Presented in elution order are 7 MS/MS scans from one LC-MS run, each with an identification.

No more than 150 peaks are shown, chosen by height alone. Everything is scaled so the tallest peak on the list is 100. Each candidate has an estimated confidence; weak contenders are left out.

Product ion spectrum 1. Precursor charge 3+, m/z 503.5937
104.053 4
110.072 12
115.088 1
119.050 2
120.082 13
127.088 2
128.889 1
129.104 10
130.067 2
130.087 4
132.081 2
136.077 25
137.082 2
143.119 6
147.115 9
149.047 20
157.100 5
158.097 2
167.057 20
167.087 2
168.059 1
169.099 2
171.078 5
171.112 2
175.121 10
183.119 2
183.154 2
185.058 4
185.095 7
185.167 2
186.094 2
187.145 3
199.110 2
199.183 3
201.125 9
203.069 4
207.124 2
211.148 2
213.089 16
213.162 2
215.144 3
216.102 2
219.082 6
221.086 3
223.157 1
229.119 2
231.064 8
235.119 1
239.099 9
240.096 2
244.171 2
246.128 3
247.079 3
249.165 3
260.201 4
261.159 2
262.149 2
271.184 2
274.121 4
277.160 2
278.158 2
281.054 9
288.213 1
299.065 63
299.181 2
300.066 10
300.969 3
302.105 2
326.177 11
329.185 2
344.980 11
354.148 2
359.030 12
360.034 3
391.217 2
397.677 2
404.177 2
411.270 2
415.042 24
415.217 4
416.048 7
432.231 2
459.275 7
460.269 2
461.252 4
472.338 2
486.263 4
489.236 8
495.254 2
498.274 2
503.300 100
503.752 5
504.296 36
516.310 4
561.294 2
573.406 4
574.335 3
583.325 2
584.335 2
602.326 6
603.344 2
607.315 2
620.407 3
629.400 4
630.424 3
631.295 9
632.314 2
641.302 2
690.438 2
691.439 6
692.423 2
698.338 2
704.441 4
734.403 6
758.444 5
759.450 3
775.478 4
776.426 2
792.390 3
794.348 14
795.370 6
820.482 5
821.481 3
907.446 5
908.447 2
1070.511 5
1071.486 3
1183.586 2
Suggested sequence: IPDIYIYTDHMK
ID confidence: almost certain, 99%
Competing matches: none close
Calculated monoisotopic mass: 1507.7381 Da; Backbone bonds with an ion: 10 of 11; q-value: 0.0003; Specificity: one end was not made by the enzyme
Ions assigned: 104.05 imm M, 110.07 imm H, 129.10 y1-H2O+, 130.09 y1-NH3+, 136.08 imm Y, 137.08 imm Y 13C, 147.12 y1+, 183.15 a2+, 211.15 b2+, 278.16 y2+, 326.18 b3+, 354.15 int(TDH), 397.68 y6++, 415.22 y3+, 602.33 b5+, 607.32 b10-H2O++, 631.30 y5+, 641.30 y10-NH3++, 698.34 y11++, 794.35 y6+, 907.45 y7+, 908.45 y7+ 13C, 1070.51 y8+, 1183.59 y9+

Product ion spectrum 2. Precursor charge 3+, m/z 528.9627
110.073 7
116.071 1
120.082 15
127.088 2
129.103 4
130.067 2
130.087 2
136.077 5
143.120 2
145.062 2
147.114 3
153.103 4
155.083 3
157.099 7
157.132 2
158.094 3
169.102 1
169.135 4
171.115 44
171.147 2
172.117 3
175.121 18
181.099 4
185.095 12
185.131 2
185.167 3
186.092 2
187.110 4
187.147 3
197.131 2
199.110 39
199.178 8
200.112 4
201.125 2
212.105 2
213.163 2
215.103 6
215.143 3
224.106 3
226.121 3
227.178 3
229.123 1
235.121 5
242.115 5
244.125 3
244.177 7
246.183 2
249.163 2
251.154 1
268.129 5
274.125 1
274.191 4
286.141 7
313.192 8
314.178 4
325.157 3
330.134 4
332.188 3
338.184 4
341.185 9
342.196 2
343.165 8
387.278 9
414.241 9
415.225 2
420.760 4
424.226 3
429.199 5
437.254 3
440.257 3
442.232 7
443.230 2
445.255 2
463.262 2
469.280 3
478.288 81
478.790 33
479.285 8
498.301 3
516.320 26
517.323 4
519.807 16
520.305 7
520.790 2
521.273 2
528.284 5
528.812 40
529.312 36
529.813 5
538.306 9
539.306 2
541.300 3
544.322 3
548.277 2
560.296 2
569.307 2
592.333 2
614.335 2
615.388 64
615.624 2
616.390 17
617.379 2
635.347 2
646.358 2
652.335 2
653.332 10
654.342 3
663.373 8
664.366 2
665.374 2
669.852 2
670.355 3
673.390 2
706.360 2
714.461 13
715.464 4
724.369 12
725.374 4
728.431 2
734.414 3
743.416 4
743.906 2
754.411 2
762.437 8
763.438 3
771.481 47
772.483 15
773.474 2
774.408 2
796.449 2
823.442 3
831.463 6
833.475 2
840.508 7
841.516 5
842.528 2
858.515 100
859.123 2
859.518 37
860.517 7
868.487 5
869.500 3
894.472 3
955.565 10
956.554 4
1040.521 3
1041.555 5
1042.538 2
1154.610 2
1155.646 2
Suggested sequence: VPPHLFAVADTVYR
ID confidence: highly likely, 90%
Competing matches: none close
Calculated monoisotopic mass: 1583.8460 Da; Backbone bonds with an ion: 13 of 13; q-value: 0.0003; Specificity: one end was not made by the enzyme
Ions assigned: 110.07 imm H, 120.08 imm F, 136.08 imm Y, 158.09 y1-NH3+, 169.14 a2+, 175.12 y1+, 197.13 b2+, 338.18 y2+, 437.25 y3+, 521.27 y9++, 538.31 y4+, 539.31 y4+ 13C, 544.32 b5+, 569.31 y10-NH3++, 646.36 y11++, 653.33 y5+, 654.34 y5+ 13C, 673.39 b6-H2O+, 706.36 y6-H2O+, 724.37 y6+, 725.37 y6+ 13C, 743.42 y13++, 762.44 b7+, 763.44 b7+ 13C, 823.44 y7+, 894.47 y8+, 1041.56 y9+, 1154.61 y10+

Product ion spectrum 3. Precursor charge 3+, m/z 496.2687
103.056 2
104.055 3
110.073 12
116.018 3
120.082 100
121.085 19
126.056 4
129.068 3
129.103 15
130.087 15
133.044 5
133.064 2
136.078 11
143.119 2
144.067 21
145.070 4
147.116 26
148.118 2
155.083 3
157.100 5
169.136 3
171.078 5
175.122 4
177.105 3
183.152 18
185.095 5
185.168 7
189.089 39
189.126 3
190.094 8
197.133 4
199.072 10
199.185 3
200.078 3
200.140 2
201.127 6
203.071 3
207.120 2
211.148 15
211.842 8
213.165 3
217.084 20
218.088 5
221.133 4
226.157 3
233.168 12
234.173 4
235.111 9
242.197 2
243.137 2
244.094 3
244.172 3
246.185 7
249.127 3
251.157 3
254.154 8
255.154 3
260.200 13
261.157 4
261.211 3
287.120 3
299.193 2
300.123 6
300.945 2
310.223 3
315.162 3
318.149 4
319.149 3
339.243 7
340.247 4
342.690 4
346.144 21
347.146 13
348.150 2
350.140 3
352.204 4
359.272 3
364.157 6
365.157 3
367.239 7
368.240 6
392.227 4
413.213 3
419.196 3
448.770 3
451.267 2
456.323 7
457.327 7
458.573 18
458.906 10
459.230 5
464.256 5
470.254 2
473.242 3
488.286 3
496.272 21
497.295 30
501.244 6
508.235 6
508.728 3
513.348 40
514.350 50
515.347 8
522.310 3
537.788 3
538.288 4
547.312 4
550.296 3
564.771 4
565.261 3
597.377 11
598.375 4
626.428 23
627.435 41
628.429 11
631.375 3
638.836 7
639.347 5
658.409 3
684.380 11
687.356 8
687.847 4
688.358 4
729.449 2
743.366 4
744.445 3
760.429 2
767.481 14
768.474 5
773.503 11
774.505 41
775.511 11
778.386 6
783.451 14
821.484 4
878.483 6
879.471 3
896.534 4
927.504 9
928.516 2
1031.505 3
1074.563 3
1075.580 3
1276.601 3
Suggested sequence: LPSDFC(+57.02)GLTHLVK
ID confidence: highly likely, 90%
Competing matches: none close
Calculated monoisotopic mass: 1485.7650 Da; Backbone bonds with an ion: 9 of 12; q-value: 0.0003; Specificity: one end was not made by the enzyme
Ions assigned: 110.07 imm H, 120.08 imm F, 121.09 imm F 13C, 129.10 y1-H2O+, 130.09 y1-NH3+, 133.04 imm C(cam), 147.12 y1+, 148.12 y1+ 13C, 183.15 a2+, 211.15 b2+, 246.19 y2+, 299.19 y5++, 300.12 int(PSD), 350.14 int(SDF), 359.27 y3+, 413.21 b4+, 451.27 int(THLV), 458.57 y12+++, 458.91 y12+++ 13C, 464.26 y8++, 537.79 y9++, 538.29 y9++ 13C, 564.77 b10++, 597.38 y5+, 598.38 y5+ 13C, 638.84 y11++, 687.36 y12++, 767.48 y7+, 927.50 y8+, 1074.56 y9+

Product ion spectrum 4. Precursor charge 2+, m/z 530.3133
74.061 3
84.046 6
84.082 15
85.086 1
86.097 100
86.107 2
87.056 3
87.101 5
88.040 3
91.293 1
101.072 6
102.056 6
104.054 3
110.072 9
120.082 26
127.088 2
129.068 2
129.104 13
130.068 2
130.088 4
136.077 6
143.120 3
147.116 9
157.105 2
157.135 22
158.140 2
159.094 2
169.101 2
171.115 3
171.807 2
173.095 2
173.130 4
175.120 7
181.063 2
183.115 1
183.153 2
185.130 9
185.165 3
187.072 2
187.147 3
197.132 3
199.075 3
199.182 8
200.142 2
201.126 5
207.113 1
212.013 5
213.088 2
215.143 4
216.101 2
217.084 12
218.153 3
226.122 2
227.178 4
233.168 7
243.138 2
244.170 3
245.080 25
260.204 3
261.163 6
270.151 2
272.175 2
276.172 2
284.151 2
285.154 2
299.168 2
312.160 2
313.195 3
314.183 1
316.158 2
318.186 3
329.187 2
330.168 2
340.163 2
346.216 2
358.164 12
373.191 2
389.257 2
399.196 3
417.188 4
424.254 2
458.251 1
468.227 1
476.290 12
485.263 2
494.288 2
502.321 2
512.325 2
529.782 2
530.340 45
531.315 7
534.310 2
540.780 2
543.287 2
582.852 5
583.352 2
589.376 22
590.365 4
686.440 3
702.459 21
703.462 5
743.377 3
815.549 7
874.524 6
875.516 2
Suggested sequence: DEILLSLTR
ID confidence: almost certain, 99%
Competing matches: none close
Calculated monoisotopic mass: 1058.5972 Da; Backbone bonds with an ion: 7 of 8; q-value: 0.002; Specificity: one end was not made by the enzyme
Ions assigned: 74.06 imm T, 84.05 imm E-H2O, 86.10 imm L/I, 87.10 imm L/I 13C, 88.04 a1+, 102.06 imm E, 173.13 int(LS-CO), 175.12 y1+, 183.12 int(LS-H2O), 187.15 int(LT-CO), 197.13 int(LT-H2O), 199.18 int(IL-CO), 201.13 int(LS), 215.14 int(LT), 217.08 a2+, 227.18 int(IL), 243.14 int(EI), 245.08 b2+, 276.17 y2+, 330.17 a3+, 358.16 b3+, 389.26 y3+, 476.29 y4+, 589.38 y5+, 702.46 y6+, 703.46 y6+ 13C, 815.55 y7+

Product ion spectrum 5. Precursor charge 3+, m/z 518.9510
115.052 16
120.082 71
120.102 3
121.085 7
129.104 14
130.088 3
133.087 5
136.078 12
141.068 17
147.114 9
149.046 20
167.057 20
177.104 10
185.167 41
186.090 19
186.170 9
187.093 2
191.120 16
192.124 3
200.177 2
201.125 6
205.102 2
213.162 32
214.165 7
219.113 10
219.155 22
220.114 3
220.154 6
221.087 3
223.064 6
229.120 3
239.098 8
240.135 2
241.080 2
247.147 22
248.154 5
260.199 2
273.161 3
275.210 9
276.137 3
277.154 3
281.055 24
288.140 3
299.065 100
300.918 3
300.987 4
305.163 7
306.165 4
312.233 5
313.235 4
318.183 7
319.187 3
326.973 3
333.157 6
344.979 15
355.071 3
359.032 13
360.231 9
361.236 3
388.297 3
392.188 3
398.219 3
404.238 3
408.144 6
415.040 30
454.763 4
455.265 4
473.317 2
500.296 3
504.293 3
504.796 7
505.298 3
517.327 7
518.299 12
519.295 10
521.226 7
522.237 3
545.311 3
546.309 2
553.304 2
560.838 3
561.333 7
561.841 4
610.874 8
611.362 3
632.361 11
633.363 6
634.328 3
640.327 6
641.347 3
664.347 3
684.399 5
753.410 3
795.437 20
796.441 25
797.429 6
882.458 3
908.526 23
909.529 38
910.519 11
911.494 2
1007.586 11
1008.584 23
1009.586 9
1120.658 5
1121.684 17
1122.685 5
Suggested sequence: GFAGLVQEISFGTTK
ID confidence: highly likely, 90%
Competing matches: none close
Calculated monoisotopic mass: 1553.8090 Da; Backbone bonds with an ion: 9 of 14; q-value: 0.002; Specificity: one end was not made by the enzyme
Ions assigned: 120.08 imm F, 121.09 imm F 13C, 129.10 y1-H2O+, 130.09 y1-NH3+, 147.11 y1+, 177.10 a2+, 205.10 b2+, 276.14 b3+, 277.15 y5++, 305.16 a4+, 333.16 b4+, 545.31 b6+, 553.30 y5+, 640.33 y6+, 753.41 y7+, 882.46 y8+

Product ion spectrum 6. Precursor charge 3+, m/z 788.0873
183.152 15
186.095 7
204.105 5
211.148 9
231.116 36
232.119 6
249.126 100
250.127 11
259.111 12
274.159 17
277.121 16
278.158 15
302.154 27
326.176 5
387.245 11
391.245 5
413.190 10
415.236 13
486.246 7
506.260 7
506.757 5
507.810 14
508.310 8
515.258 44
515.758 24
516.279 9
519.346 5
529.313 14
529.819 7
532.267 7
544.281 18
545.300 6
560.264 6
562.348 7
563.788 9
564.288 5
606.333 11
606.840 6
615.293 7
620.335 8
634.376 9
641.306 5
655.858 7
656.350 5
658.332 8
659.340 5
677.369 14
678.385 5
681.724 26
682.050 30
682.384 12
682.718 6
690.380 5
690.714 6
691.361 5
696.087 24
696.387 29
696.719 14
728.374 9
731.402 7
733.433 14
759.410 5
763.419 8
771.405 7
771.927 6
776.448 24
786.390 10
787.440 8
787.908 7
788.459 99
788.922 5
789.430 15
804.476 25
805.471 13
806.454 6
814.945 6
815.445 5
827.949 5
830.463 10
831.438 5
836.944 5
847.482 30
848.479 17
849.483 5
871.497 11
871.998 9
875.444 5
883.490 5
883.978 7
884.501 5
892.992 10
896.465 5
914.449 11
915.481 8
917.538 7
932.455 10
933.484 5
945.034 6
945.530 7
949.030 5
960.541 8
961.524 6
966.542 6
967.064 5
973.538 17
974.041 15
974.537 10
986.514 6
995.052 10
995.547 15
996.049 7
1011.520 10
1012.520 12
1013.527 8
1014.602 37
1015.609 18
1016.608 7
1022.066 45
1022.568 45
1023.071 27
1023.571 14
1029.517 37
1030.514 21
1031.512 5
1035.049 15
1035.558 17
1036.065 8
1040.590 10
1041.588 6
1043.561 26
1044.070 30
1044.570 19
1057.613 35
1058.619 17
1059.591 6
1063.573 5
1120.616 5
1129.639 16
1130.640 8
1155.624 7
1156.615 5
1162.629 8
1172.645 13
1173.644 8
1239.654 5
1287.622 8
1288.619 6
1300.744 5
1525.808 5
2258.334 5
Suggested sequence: EFPGFLENQKDPLAVDK(+43.01)IMK
ID confidence: highly likely, 90%
Competing matches: none close
Calculated monoisotopic mass: 2361.2039 Da; Backbone bonds with an ion: 15 of 19; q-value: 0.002
Ions assigned: 249.13 a2+, 250.13 a2+ 13C, 259.11 b2-H2O+, 277.12 b2+, 278.16 y2+, 302.15 int(FPG), 326.18 int(DPL), 391.25 y3+, 413.19 b4-H2O+, 415.24 y7-H2O++, 529.31 y9++, 529.82 y9++ 13C, 544.28 int(PGFLE), 560.26 b5-H2O+, 562.35 y4+, 677.37 y5+, 691.36 b6+, 759.41 y6-NH3+, 763.42 y13-NH3++, 771.93 y13++, 776.45 y6+, 827.95 y14-NH3++, 830.46 y7-NH3+, 847.48 y7+, 848.48 y7+ 13C, 849.48 y7+ 13C2, 883.98 y15-H2O++, 892.99 y15++, 966.54 y16++, 986.51 y17-NH3++, 995.05 y17++, 995.55 y17++ 13C, 996.05 y17++ 13C2, 1035.05 y18-NH3++, 1035.56 y18-NH3++ 13C, 1036.07 y18-NH3++ 13C2, 1040.59 y9-NH3+, 1041.59 y9-NH3+ 13C, 1043.56 y18++, 1044.07 y18++ 13C, 1044.57 y18++ 13C2, 1057.61 y9+, 1058.62 y9+ 13C, 1155.62 y10-NH3+, 1172.65 y10+, 1173.64 y10+ 13C, 1287.62 b11-H2O+, 1288.62 b11-H2O+ 13C, 1300.74 y11+, 1525.81 y13-NH3+

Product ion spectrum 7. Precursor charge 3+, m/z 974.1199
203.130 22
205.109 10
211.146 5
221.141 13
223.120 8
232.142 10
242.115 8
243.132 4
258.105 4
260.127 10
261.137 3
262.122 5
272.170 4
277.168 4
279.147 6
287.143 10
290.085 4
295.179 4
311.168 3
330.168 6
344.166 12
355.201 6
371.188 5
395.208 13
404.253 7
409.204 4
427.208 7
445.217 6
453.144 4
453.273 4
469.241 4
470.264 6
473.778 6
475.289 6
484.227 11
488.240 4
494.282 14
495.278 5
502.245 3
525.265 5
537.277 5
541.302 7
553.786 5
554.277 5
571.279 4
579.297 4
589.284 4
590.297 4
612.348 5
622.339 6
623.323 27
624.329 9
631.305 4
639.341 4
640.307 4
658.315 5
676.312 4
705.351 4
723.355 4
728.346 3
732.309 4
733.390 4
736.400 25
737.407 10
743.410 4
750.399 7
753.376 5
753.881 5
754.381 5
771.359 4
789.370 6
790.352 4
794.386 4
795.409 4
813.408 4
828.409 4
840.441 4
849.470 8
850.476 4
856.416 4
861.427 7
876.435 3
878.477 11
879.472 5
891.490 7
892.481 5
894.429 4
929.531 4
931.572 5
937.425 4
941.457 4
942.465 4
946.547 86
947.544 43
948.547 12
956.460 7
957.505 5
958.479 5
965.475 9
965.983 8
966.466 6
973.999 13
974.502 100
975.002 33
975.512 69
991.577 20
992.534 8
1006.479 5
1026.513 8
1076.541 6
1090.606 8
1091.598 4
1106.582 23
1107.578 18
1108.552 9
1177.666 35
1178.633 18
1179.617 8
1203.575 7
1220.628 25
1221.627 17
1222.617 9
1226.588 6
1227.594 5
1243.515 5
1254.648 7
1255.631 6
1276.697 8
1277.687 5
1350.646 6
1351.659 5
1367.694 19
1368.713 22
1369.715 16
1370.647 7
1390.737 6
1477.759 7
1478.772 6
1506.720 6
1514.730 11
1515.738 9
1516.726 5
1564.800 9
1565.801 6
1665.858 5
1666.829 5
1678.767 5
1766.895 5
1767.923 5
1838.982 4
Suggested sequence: SATIDTSMFC(+57.02)EYFFNC(+57.02)PIIEVYGR
ID confidence: almost certain, 99%
Competing matches: none close
Calculated monoisotopic mass: 2919.2918 Da; Backbone bonds with an ion: 14 of 23; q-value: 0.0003; Specificity: one end was not made by the enzyme
Ions assigned: 232.14 y2+, 242.12 b3-H2O+, 260.13 b3+, 330.17 int(TID), 355.20 b4-H2O+, 395.21 y3+, 453.27 int(PIIE), 473.78 y8++, 488.24 b5+, 494.28 y4+, 553.79 y9++, 571.28 b6-H2O+, 589.28 b6+, 623.32 y5+, 624.33 y5+ 13C, 658.32 b7-H2O+, 676.31 b7+, 736.40 y6+, 737.41 y6+ 13C, 789.37 b8-H2O+, 929.53 y8-NH3+, 946.55 y8+, 947.54 y8+ 13C, 948.55 y8+ 13C2, 1106.58 y9+, 1107.58 y9+ 13C, 1203.58 y10-NH3+, 1220.63 y10+, 1221.63 y10+ 13C, 1243.52 b11+, 1350.65 y11-NH3+, 1351.66 y11-NH3+ 13C, 1367.69 y11+

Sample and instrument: The biological material was derived from Homo sapiens. Experimental condition: strain: HK-2; material: cells; treatment: sodium oxalate. The enzyme used for digestion was trypsin. Spectra were recorded on Q Exactive using HCD fragmentation.